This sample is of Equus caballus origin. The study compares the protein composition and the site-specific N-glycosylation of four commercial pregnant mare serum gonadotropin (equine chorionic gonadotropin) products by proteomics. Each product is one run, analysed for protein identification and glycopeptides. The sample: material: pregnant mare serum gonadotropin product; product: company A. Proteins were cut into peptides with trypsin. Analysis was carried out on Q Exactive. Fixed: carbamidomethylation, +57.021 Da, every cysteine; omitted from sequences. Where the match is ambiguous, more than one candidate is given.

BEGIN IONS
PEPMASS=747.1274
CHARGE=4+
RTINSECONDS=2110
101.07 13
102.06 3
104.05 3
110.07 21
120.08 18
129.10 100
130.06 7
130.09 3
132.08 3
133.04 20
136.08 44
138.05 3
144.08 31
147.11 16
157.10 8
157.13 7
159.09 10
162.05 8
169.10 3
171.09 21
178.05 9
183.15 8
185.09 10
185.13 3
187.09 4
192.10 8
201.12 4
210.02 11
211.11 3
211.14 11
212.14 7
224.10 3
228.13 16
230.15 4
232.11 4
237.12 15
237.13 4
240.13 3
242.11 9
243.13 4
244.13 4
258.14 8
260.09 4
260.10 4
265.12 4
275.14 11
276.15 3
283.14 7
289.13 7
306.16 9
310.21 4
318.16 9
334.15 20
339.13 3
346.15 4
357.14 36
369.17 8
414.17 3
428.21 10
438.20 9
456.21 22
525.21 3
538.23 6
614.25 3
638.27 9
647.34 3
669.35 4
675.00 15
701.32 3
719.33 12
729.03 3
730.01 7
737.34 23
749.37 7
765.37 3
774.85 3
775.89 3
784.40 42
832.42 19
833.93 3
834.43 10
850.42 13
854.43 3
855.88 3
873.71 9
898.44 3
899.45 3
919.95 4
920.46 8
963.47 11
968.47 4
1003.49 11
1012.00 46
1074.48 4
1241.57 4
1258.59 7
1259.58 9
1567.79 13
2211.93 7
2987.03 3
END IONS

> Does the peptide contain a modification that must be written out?
No modifications to list.

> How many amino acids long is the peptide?
A total of 28 residues.

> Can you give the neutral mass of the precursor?
Mass (neutral) 2984.480 Da, computed as (m/z − 1.00728) × 4.

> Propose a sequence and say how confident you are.
YTASSQVLLPSGDVPLVCTVNHSNGNKK 99%

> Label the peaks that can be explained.
y1-H2O: 129.10
y19++: 1012.00
Y immonium: 136.08
y7: 784.40
internal PSGD: 357.14
b7: 737.34
internal PSGDV: 456.21
H immonium: 110.07
C(cam) immonium: 133.04
b8-H2O: 832.42
y1: 147.11
y19+++: 675.00
a2: 237.12
Q immonium: 101.07
b8: 850.42
y14: 1567.79
b7-H2O: 719.33
y19-NH3++: 1003.49
y18++: 963.47
b6: 638.27
y11 iso1: 1259.58
internal PSG: 242.11
y17++ iso1: 920.46
internal GDVP: 369.17
y11: 1258.59
internal VPL: 310.21
y17++: 919.95
internal SGD: 260.09
b2: 265.12
y11-NH3: 1241.57
y1-NH3: 130.09
y6: 647.34
y15++: 833.93
y8 iso1: 899.45
internal PSG-H2O: 224.10
y14-NH3++: 775.89
y8: 898.44